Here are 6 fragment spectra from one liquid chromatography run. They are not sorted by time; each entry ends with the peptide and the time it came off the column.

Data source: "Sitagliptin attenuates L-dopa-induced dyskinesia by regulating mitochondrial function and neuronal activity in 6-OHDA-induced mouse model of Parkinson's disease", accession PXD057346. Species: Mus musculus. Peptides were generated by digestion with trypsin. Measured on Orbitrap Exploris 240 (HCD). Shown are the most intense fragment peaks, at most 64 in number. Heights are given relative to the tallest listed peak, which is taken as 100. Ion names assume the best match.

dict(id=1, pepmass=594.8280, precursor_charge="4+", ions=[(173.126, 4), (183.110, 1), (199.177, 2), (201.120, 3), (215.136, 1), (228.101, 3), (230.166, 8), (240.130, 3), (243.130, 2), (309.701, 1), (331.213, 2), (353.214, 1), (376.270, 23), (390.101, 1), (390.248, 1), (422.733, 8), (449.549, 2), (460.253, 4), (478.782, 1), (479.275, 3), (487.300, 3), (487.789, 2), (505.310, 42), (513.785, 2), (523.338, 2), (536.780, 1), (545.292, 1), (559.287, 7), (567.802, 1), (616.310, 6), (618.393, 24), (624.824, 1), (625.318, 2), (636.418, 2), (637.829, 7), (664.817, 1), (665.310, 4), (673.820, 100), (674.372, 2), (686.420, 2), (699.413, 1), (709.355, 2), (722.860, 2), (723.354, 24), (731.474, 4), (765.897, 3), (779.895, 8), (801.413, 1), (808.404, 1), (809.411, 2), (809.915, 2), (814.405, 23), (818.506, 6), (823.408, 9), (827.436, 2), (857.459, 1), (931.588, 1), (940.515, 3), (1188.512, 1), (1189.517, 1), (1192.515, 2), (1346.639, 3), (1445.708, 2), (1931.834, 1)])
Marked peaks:
y1	376.270
y2	505.310
y3	618.393
y3²⁺	309.701
y4	731.474
y5	818.506
y6	931.588
b1	331.213
b2	460.253
b5²⁺	422.733
b6²⁺	479.275
b7²⁺	559.287
b8²⁺	616.310
b9	1346.639
b9²⁺	673.820
b10	1445.708
b10²⁺	723.354
b11²⁺	779.895
b12²⁺	823.408
y2-H2O	487.300
b5-NH3	827.436
b6-NH3	940.515
b9-H2O²⁺	664.817
b9-NH3²⁺	665.310
b12-H2O²⁺	814.405
LS-CO internal	173.126
LS-H2O internal	183.110
LS internal	201.120
EL-CO internal	215.136
EL internal	243.130
C(cam)ND internal	390.101
whole tag	230.166
Candidates:
1. (tmt)-TELRDIC(cam)NDVLSLLEK(tmt) - 99%
Elution time: 112.0 minutes

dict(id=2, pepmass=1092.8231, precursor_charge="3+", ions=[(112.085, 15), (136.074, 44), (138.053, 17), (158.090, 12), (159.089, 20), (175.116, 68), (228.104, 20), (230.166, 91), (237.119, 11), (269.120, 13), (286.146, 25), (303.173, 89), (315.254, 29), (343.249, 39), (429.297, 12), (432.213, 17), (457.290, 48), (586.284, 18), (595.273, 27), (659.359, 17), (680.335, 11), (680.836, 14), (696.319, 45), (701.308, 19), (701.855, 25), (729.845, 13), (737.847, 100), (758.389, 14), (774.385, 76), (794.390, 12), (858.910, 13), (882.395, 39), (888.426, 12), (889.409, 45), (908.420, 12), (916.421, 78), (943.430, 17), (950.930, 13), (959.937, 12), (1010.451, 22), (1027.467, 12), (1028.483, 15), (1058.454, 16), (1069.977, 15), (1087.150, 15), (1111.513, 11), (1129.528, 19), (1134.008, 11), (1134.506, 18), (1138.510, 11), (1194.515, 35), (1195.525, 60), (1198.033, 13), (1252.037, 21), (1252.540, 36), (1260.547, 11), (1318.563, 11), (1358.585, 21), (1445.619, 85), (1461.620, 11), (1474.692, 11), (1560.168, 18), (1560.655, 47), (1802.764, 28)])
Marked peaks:
y1	175.116
y2	303.173
y3	432.213
y4	595.273
y5	696.319
y6	882.395
y7	1010.451
y8	1138.510
y9	1195.525
y10	1358.585
y11	1445.619
y12	1560.655
y14	1802.764
y19²⁺	1194.515
y20²⁺	1252.037
b1	343.249
b2	457.290
b3	659.359
b4	774.385
b5	889.409
b9²⁺	680.335
b10	1474.692
b10²⁺	737.847
b11²⁺	794.390
b12²⁺	858.910
b13²⁺	916.421
b14²⁺	959.937
b16²⁺	1069.977
b17²⁺	1134.008
b18²⁺	1198.033
y1-NH3	158.090
y2-NH3	286.146
b6-NH3	1028.483
b7-NH3	1129.528
b14-H2O²⁺	950.930
a1	315.254
a2	429.297
prec-NH3³⁺	1087.150
imm(R-NH3)	112.085
imm(Y)	136.074
imm(W)	159.089
whole tag	230.166
b9²⁺ M+1	680.836
b17²⁺ M+1	1134.506
y20²⁺ M+1	1252.540
Candidates:
1. (tmt)-LNW(ox)DDRTVNDLEDSYGQQWTYEQR - 90%
Elution time: 83.6 minutes

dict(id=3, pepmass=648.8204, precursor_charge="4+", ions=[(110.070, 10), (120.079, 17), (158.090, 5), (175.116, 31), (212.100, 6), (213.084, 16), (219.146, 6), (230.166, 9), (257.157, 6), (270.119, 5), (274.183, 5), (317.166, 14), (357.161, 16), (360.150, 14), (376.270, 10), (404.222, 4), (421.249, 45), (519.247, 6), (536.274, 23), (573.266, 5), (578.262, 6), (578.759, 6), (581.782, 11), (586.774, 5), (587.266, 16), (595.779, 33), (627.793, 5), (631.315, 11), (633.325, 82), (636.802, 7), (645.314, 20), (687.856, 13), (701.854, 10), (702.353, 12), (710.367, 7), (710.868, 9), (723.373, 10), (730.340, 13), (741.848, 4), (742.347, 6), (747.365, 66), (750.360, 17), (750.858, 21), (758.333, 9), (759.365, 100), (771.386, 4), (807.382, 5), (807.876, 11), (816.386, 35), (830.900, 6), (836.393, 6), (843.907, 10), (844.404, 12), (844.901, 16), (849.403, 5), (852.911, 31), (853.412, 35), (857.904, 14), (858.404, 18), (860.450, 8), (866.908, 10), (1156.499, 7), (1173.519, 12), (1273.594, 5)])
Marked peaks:
y1	175.116
y2	274.183
y3	421.249
y4	536.274
y5	633.325
y5²⁺	317.166
y6	747.365
y7	860.450
b9²⁺	595.779
b10²⁺	645.314
b11²⁺	701.854
b12²⁺	759.365
b13²⁺	816.386
b14²⁺	866.908
y1-NH3	158.090
y2-NH3	257.157
y3-NH3	404.222
y4-NH3	519.247
y6-NH3	730.340
b9-NH3	1173.519
b9-H2O²⁺	586.774
b9-NH3²⁺	587.266
b10-NH3²⁺	636.802
b12-H2O²⁺	750.360
b12-NH3²⁺	750.858
b13-H2O²⁺	807.382
b13-NH3²⁺	807.876
b14-H2O²⁺	857.904
b14-NH3²⁺	858.404
NP internal	212.100
PD internal	213.084
PDF internal	360.150
imm(F)	120.079
b11²⁺ M+1	702.353
Candidates:
1. QWREFGRTEVIDNTLNPDFVR - 99%
Elution time: 65.2 minutes

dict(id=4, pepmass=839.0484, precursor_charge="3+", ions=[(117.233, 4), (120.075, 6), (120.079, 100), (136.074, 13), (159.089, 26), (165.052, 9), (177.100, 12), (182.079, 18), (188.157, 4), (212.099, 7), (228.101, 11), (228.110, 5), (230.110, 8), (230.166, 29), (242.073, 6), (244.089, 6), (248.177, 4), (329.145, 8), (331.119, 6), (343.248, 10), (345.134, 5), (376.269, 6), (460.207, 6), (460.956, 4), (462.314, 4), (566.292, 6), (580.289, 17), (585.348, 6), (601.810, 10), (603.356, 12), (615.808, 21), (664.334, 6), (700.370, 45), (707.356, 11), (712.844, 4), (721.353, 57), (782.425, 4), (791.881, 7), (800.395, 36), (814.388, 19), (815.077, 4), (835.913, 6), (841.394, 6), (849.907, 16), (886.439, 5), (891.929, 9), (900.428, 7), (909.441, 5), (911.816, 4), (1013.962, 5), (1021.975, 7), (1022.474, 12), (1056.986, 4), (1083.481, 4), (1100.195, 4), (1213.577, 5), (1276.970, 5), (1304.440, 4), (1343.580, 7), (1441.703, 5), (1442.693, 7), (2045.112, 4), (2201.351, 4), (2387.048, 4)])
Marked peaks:
y1	182.079
y2	329.145
b1	343.248
b3	585.348
b4	700.370
b8²⁺	580.289
b9²⁺	615.808
b10²⁺	664.334
b11	1441.703
b11²⁺	721.353
b12²⁺	814.388
b13²⁺	849.907
b14²⁺	900.428
b16²⁺	1021.975
b9-NH3	1213.577
b11-NH3²⁺	712.844
b13-NH3²⁺	841.394
b14-NH3²⁺	891.929
b17-NH3²⁺	1056.986
PN internal	212.099
TQ internal	230.110
QN(deam) internal	244.089
QN(deam)S internal	331.119
TQD internal	345.134
SRSE internal	460.207
imm(F)	120.079
imm(Y)	136.074
imm(W)	159.089
whole tag	230.166
b16²⁺ M+1	1022.474
Candidates:
1. (tmt)-LNQN(deam)SRSEAPNWATQDSGFY - 98%
Elution time: 78.4 minutes

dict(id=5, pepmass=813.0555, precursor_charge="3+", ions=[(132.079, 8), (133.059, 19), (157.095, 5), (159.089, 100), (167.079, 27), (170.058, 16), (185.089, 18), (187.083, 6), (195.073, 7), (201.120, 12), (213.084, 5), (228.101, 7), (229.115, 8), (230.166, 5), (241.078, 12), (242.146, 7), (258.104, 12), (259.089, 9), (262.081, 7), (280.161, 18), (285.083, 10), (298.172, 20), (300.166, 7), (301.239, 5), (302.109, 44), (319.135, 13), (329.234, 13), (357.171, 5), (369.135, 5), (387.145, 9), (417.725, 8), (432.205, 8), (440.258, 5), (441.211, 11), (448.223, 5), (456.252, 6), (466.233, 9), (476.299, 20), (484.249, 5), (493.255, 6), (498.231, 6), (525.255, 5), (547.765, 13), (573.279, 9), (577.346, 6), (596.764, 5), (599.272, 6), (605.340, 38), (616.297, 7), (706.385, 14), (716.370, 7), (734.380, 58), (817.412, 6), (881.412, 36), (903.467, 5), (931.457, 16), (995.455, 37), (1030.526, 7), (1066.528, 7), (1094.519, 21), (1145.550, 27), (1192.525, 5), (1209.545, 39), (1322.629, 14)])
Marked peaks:
y1	133.059
y2	319.135
y5	616.297
b1	329.234
b2	476.299
b3	605.340
b4	734.380
b5	881.412
b6	995.455
b7	1094.519
b8	1209.545
b9	1322.629
y2-NH3	302.109
y5-NH3	599.272
b4-H2O	716.370
b5-CH4SO	817.412
b6-CH4SO	931.457
b7-CH4SO	1030.526
b8-CH4SO	1145.550
b8-NH3	1192.525
a1	301.239
a3	577.346
a4	706.385
a7	1066.528
PS-CO internal	157.095
PS-H2O internal	167.079
PS internal	185.089
SL internal	201.120
DL internal	229.115
EE-H2O internal	241.078
LQ internal	242.146
QE internal	258.104
EE internal	259.089
M(ox)N internal	262.081
LPS-H2O internal	280.161
LPS internal	298.172
LW internal	300.166
DLQ internal	357.171
QEE-H2O internal	369.135
QEE internal	387.145
PSLW internal	484.249
imm(W)	159.089
whole tag	230.166
Candidates:
1. (tmt)-VFEEM(ox)NVDLQEELPSLWN - 99%
Elution time: 123.0 minutes

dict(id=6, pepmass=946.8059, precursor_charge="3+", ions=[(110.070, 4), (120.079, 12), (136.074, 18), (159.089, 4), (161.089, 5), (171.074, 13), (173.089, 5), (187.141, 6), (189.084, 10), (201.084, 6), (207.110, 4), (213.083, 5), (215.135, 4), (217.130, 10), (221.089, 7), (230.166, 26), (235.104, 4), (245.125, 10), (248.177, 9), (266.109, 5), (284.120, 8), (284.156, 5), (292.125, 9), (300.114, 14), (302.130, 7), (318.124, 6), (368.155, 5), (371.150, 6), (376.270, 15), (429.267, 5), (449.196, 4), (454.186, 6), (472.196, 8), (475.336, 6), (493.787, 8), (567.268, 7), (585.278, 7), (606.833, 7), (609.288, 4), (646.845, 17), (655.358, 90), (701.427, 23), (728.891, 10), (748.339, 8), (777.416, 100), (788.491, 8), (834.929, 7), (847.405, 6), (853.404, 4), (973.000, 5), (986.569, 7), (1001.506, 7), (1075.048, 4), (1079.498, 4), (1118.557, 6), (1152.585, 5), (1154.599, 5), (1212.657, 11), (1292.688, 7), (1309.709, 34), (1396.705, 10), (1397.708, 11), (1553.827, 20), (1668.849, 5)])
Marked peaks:
y1	376.270
y2	475.336
y4	701.427
y5²⁺	429.267
y6	986.569
y6²⁺	493.787
y8	1212.657
y8²⁺	606.833
y9	1309.709
y9²⁺	655.358
y10²⁺	728.891
y11	1553.827
y11²⁺	777.416
y12	1668.849
y12²⁺	834.929
y14²⁺	973.000
y15²⁺	1001.506
y16²⁺	1075.048
y17²⁺	1118.557
b2	189.084
b3	318.124
y9-NH3	1292.688
y9-NH3²⁺	646.845
b2-H2O	171.074
b3-H2O	300.114
b4-H2O	371.150
b5-H2O	472.196
b6-H2O	585.278
a2	161.089
AT internal	173.089
TL-CO internal	187.141
EA internal	201.084
SF-CO internal	207.110
DP internal	213.083
TL internal	215.135
PF-CO internal	217.130
GY internal	221.089
SF internal	235.104
PF internal	245.125
TEA-H2O internal	284.120
SFG internal	292.125
TEA internal	302.130
FGY internal	368.155
GYLD internal	449.196
PPEER internal	609.288
imm(F)	120.079
imm(Y)	136.074
whole tag	230.166
Candidates:
1. STEATLSFGYLDPFPPEERPEVK(tmt) - 99%
Elution time: 89.9 minutes